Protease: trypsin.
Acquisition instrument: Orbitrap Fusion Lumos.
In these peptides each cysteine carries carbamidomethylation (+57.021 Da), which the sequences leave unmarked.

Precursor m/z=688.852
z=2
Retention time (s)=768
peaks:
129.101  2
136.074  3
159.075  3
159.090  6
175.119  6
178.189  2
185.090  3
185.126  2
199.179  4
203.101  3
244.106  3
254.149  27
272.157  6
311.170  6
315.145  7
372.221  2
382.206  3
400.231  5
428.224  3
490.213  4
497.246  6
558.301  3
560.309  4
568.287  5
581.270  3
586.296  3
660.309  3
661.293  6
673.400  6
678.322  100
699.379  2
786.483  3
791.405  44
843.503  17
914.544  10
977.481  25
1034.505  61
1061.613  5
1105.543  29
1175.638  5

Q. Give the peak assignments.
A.
175.12 y1 +R
581.27 y5
678.32 y6 +P
791.41 y7 +L
977.48 y8 +W
1034.51 y9 +G
1105.54 y10 +A
159.08 b2 +AS
272.16 b3 +L
586.30 b6 +AGW
699.38 b7 +L
660.31 y6-H2O
661.29 y6-NH3
254.15 b3-H2O
382.21 b5-H2O
568.29 b6-H2O
558.30 a6
185.09 int(PS)
185.13 int(LA)
244.11 int(GW)
315.15 int(AGW)
159.09 W immonium

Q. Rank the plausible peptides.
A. ASLAGWLPSSMTR
Probability: 0.99

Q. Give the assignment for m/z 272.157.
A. The identity of the m/z 272.157 peak is b3: the first 3 residues (ASL), charge 1+.

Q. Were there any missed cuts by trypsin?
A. The peptide contains none.

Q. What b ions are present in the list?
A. b2, b3, b6 and b7.

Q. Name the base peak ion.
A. The peak at m/z 678.322 is the ion y6, which here means the last 6 residues (PSSMTR), charge 1+.